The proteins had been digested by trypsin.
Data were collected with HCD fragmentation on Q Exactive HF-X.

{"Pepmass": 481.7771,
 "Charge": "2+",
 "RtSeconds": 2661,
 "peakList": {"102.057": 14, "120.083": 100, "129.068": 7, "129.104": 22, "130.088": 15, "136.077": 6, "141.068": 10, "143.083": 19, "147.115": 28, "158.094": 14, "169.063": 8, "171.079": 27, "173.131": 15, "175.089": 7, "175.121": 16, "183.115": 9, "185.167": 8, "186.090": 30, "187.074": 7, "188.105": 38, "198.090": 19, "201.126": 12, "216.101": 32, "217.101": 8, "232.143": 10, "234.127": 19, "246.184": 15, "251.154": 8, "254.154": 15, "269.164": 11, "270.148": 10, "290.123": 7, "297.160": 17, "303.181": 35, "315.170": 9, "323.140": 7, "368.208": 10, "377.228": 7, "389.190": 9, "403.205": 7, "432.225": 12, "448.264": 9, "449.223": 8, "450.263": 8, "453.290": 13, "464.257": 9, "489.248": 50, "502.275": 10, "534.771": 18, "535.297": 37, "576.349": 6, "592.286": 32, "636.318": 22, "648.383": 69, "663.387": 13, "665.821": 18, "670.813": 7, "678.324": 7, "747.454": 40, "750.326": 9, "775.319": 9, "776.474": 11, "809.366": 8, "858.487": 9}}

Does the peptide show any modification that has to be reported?
The answer is no.

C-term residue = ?
Lysine, written K.

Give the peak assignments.
129.104	y1-H2O
130.088	y1-NH3
147.115	y1
188.105	a2
198.090	b2-H2O
216.101	b2
246.184	y2
290.123	int. SAM
297.160	b3-H2O
315.170	b3
377.228	y3
389.190	int. SAMV
403.205	int. LSAM
448.264	y4
535.297	y5
648.383	y6
747.454	y7

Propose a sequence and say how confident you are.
{"NTVLSAMVK": "99%"}